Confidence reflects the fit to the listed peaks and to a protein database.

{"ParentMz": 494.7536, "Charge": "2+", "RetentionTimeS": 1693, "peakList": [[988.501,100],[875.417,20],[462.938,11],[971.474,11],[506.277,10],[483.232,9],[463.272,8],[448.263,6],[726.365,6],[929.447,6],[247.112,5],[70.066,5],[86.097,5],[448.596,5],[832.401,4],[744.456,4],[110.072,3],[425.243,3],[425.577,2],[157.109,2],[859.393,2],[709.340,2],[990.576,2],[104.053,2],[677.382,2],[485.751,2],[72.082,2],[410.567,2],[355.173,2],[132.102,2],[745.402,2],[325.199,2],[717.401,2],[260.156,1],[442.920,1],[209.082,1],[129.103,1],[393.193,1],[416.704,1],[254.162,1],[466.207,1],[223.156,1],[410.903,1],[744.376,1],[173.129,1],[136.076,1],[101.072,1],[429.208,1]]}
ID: RPNDSRML
Confidence in the match: 99%
PTMs: none; Calculated mass: 987.4920 Da; Precursor mass error: +0.7 ppm; Explained intensity: 57%; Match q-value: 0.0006; Observed mass: 987.493 Da; Residues whose order the peaks leave open: N3-D4, S5-R6
Peak annotations: 70.066: Imm-P | 86.097: Imm-L/I | 104.053: Imm-M | 132.102: y1 | 254.162: b2 | 355.173: b6-NH3^2 | 416.704: y7^2 | 429.208: b7^2 | 466.207: b4-NH3 | 483.232: b4 | 485.751: precursor-H2O^2 | 506.277: y4 | 709.340: b6-NH3 | 726.365: b6 | 832.401: y7 | 988.501: precursor

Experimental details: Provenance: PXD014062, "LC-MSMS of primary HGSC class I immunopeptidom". The sample was prepared from Homo sapiens. Sample details: material: ovarian tumor tissue; clinical group: high-grade serous ovarian carcinoma; extract: MHC class I immunoprecipitated peptides (W6/32). Protease treatment was omitted before the peptides were measured. Run on Q Exactive HF.